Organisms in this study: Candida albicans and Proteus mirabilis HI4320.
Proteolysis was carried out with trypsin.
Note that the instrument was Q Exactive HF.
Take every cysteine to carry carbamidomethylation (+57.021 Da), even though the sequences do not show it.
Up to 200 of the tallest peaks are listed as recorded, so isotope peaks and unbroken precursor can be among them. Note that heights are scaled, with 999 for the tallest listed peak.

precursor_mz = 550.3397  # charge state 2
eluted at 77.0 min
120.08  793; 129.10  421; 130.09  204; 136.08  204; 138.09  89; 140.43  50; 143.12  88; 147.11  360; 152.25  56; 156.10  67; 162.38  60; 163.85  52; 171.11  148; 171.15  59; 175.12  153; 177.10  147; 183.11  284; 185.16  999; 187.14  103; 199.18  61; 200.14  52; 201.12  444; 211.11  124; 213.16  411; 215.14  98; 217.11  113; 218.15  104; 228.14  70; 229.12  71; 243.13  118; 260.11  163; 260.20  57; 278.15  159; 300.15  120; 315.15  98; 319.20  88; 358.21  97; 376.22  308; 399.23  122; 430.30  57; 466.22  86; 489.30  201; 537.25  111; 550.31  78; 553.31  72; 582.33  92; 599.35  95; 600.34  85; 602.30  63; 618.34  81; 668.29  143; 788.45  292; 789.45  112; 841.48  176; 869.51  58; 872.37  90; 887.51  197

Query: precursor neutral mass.
1098.665 Da = 2 × (m/z − 1.00728).

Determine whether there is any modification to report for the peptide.
No, there is none to report.

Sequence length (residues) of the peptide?
11 residues long.

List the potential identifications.
1. LVVGLEIGTAK	very strong

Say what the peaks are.
129.10 = y1-H2O; 130.09 = y1-NH3; 143.12 = int. GL-CO; 147.11 = y1; 171.11 = int. GL; 185.16 = a2; 200.14 = y2-H2O; 201.12 = y2-NH3; 213.16 = b2; 215.14 = int. LE-CO; 218.15 = y2; 243.13 = int. LE; 300.15 = int. GLE; 319.20 = y3; 358.21 = y4-H2O; 376.22 = y4; 489.30 = y5; 600.34 = y6-H2O; 618.34 = y6; 788.45 = y8; 789.45 = y8 iso1; 869.51 = y9-H2O; 887.51 = y9

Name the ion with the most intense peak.
That peak, m/z 185.16, is a2: the first 2 residues (LV), charge 1+, minus CO.

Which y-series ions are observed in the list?
y1, y2, y3, y4, y5, y6, y8 and y9.

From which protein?
Cell division protein FtsA (ftsA, B4F107, Proteus mirabilis), residues 9 to 19.